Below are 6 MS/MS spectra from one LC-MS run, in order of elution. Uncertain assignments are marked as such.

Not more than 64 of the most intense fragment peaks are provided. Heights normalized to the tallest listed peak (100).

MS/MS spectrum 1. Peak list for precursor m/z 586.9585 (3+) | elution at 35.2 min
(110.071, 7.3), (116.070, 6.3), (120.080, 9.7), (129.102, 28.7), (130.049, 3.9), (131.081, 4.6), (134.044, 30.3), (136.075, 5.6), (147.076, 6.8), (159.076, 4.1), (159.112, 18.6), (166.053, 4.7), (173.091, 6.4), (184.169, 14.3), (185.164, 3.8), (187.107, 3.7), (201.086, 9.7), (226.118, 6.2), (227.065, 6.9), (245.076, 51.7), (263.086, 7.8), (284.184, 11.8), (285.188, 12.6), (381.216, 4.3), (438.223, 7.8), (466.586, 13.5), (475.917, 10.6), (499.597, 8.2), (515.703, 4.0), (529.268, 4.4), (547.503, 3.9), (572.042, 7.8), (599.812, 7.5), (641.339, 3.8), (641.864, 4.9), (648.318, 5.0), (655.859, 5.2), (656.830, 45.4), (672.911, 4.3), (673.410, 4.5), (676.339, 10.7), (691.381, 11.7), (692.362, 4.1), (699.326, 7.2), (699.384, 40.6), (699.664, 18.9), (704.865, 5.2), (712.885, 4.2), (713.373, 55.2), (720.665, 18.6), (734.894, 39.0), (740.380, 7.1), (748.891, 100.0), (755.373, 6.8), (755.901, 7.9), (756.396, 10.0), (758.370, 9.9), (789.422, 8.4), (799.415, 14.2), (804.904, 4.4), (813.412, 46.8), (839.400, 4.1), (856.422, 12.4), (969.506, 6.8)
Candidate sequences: {"DKARVEVERDNLAED": "99%"}
Mass error: -0.4 ppm
Explained intensity: 46%
Bonds covered: 6 of 14
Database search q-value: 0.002
Order taken from the database: D1-K2, A3-D10
Assignments: 134.044 y1 | 263.086 y2 | 758.370 y13++ | 599.812 b10++ | 656.830 b11++ | 713.373 b12++ | 748.891 b13++ | 813.412 b14++ | 245.076 y2-H2O | 226.118 b2-H2O | 648.318 b11-NH3++ | 704.865 b12-NH3++ | 740.380 b13-NH3++ | 804.904 b14-NH3++ | 173.091 int AE-CO | 201.086 int AE
Probable second peptide in the scan: SANKQFLLTNNGHSVK, 3+, precursor 586.65. Ions: 159.076 b2 | 529.268 b5 | 676.339 b6 | 755.373 y7 | 789.422 b7 | 856.422 y8 | 969.506 y9

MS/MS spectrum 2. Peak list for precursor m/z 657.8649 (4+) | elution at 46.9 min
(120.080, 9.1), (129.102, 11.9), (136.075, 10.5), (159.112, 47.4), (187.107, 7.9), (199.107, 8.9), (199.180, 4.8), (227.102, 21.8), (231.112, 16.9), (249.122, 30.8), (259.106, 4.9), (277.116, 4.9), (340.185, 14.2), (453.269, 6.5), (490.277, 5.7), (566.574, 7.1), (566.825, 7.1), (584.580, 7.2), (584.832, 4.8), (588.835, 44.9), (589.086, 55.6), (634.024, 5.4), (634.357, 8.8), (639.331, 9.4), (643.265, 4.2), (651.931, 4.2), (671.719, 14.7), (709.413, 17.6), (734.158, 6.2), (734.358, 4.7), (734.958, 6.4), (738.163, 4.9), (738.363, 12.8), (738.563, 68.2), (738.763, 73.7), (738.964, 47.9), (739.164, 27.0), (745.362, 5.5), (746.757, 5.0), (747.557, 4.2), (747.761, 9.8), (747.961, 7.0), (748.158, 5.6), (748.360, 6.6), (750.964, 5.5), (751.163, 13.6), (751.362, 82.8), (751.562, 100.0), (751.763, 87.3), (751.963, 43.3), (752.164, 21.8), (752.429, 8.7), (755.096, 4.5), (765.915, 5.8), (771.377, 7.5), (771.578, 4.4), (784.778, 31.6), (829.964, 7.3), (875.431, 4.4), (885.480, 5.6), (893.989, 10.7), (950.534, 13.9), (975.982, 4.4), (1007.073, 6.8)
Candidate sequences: {"EFPEIIIQKDKAIVAHNRHGNKA": "90%"}
Mass error: +0.3 ppm
Explained intensity: 25%
Bonds covered: 8 of 22
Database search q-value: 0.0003
Order taken from the database: E1-F2, D10-A23
Assignments: 765.915 y14++ | 829.964 y15++ | 893.989 y16++ | 950.534 y17++ | 634.024 y17+++ | 1007.073 y18++ | 671.719 y18+++ | 709.413 y19+++ | 752.429 y20+++ | 784.778 y21+++ | 588.835 y21++++ | 277.116 b2 | 885.480 y16-NH3++ | 259.106 b2-H2O | 249.122 a2 | 120.080 imm. F | 589.086 y21++++ isotope | 634.357 y17+++ isotope

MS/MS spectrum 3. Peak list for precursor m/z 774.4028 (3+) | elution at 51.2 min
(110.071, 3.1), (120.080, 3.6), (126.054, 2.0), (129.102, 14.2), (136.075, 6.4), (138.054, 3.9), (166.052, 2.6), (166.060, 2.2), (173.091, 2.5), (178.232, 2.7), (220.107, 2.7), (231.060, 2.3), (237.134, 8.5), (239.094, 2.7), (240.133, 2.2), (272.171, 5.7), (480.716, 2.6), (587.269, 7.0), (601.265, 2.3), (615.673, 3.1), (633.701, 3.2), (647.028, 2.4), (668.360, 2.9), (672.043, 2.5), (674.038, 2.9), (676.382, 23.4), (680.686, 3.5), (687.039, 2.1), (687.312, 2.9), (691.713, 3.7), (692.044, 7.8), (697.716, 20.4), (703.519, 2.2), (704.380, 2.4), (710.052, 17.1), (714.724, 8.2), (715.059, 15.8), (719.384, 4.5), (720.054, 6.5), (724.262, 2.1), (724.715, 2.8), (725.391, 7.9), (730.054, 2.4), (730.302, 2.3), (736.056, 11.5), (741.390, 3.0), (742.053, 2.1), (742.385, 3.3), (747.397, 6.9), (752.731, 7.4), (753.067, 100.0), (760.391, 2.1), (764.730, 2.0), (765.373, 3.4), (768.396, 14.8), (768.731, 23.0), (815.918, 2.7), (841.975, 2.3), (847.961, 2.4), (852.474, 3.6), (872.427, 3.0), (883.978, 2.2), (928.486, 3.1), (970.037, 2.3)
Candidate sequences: {"DDAPRAVFPSIVGRPRHQGVM(+15.99)": "90%"}
Mass error: +0.3 ppm
Explained intensity: 48%
Bonds covered: 8 of 20
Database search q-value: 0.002
Order taken from the database: P4-R5, A6-F8, P9-R14, P15-R16, H17-V20
Assignments: 166.052 y1 | 587.269 y5 | 725.391 y13++ | 883.978 y16++ | 674.038 y18+++ | 697.716 y19+++ | 736.056 y20+++ | 231.060 b2 | 872.427 b8 | 741.390 b14++ | 668.360 y12-NH3++ | 753.067 parent-CH4SO+++ | 768.396 parent-H2O+++ | 768.731 parent-NH3+++ | 110.071 imm. H | 120.080 imm. F

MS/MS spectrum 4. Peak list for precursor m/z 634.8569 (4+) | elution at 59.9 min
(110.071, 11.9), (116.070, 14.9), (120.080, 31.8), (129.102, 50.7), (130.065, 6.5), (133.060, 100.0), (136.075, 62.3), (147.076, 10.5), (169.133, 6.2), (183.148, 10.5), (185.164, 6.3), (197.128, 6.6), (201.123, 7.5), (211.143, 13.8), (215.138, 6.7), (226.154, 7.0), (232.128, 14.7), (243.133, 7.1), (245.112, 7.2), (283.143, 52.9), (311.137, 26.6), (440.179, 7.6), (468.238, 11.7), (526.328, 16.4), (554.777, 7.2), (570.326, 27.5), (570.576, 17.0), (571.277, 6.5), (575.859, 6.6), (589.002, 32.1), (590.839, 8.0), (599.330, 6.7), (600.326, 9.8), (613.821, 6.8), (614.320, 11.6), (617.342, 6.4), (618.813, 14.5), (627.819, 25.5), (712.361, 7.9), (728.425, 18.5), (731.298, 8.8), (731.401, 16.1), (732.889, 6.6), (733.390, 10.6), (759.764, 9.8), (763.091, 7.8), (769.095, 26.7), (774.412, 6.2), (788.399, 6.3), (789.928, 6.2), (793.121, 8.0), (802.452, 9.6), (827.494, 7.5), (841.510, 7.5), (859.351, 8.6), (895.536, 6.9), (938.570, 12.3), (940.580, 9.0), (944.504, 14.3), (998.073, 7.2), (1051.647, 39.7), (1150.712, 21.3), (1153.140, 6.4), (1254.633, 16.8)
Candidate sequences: {"YFEKSKEQLTPLIKKAGTELVN": "90%"}
Mass error: +1.4 ppm
Explained intensity: 47%
Bonds covered: 7 of 21
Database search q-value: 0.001
Order taken from the database: Y1-F2, K4-T10, P11-L12, I13-E19
Assignments: 133.060 y1 | 232.128 y2 | 311.137 b2 | 440.179 b3 | 1254.633 b10 | 627.819 b10++ | 732.889 b12++ | 731.401 b19+++ | 1153.140 b20++ | 769.095 b20+++ | 618.813 b10-H2O++ | 283.143 a2 | 183.148 int PL-CO | 197.128 int LT-H2O | 211.143 int PL | 215.138 int LT | 243.133 int EL | 120.080 imm. F | 136.075 imm. Y | 733.390 b12++ isotope

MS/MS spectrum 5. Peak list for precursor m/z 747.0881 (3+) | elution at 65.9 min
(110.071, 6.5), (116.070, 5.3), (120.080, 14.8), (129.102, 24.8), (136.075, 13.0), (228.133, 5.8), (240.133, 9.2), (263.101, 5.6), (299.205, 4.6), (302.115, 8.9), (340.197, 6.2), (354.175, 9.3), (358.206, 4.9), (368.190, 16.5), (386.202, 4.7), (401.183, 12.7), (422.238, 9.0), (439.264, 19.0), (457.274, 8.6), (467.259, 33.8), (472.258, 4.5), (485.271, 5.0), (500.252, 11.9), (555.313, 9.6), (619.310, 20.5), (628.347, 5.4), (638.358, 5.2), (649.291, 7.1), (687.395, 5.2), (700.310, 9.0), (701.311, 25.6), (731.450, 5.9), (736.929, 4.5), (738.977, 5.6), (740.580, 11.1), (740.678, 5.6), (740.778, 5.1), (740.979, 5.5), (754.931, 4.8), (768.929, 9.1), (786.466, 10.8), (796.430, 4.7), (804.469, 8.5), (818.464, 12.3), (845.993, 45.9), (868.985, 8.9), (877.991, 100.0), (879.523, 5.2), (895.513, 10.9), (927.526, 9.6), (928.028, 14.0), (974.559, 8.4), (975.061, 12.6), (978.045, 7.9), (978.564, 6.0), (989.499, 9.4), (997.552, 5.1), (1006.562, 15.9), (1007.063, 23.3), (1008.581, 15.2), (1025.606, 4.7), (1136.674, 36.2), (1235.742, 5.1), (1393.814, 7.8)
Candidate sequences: {"GGIGTVPVGRVETGVLKPGM(+15.99)VVT": "60%"}
Assignments: 619.310 y6 | 877.991 y17++ | 927.526 y18++ | 978.045 y19++ | 1006.562 y20++ | 228.133 b3 | 386.202 b5 | 485.271 b6 | 555.313 y6-CH4SO | 422.238 y8-NH3++ | 845.993 y17-CH4SO++ | 868.985 y17-H2O++ | 974.559 y20-CH4SO++ | 997.552 y20-H2O++ | 368.190 b5-H2O | 467.259 b6-H2O | 358.206 a5 | 457.274 a6 | 302.115 int PGM(+15.99) | 401.183 int PGM(+15.99)V | 500.252 int PGM(+15.99)VV | 638.358 int PVGRVE | 928.028 y18++ isotope | 975.061 y20-CH4SO++ isotope | 1007.063 y20++ isotope

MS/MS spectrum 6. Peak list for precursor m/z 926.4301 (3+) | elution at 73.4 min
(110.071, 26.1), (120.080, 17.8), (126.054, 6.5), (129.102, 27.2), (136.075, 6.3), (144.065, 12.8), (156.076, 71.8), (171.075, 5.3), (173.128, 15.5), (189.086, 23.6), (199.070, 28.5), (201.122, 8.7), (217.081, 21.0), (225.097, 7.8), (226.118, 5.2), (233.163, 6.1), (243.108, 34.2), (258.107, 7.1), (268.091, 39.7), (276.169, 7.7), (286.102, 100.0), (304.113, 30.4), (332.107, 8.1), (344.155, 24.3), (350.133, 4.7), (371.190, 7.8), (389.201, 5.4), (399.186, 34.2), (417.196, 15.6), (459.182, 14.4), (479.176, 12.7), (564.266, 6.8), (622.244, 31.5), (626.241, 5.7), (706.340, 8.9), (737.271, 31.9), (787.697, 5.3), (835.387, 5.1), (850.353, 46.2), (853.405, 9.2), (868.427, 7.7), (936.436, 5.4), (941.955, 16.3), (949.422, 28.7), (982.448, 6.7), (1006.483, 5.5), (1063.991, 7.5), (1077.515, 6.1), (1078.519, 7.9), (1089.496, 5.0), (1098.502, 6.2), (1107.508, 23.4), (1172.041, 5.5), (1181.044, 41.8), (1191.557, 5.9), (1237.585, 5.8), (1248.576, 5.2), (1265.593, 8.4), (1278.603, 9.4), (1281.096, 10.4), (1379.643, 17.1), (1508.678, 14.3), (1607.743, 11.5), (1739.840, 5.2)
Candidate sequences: {"DTSLFSDEFKVETSNKVLDYDTSH": "99%"}
Mass error: -1.1 ppm
Explained intensity: 81%
Bonds covered: 21 of 23
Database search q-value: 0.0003
Order taken from the database: D1-T2, T13-S14
Assignments: 156.076 y1 | 243.108 y2 | 344.155 y3 | 459.182 y4 | 622.244 y5 | 737.271 y6 | 850.353 y7 | 949.422 y8 | 1077.515 y9 | 1191.557 y10 | 1379.643 y12 | 1508.678 y13 | 1607.743 y14 | 868.427 y15++ | 941.955 y16++ | 1006.483 y17++ | 1063.991 y18++ | 1107.508 y19++ | 1181.044 y20++ | 1237.585 y21++ | 1281.096 y22++ | 217.081 b2 | 304.113 b3 | 417.196 b4 | 564.266 b5 | 1078.519 b19++ | 225.097 y2-H2O | 1098.502 y19-H2O++ | 1172.041 y20-H2O++ | 199.070 b2-H2O | 286.102 b3-H2O | 399.186 b4-H2O | 189.086 a2 | 389.201 a4 | 173.128 int SL-CO | 201.122 int SL | 276.169 int FK | 332.107 int SDE | 350.133 int FSD | 479.176 int FSDE | 110.071 imm. H | 120.080 imm. F | 136.075 imm. Y

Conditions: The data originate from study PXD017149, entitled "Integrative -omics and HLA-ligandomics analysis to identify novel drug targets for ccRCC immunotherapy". The sample was sourced from Homo sapiens. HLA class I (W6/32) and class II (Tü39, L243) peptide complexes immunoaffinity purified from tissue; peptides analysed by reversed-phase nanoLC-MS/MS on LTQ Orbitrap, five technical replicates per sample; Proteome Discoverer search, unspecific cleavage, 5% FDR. The workflow contained no protease digestion step. Mass spectrometer: LTQ Orbitrap. Fragmentation method: HCD.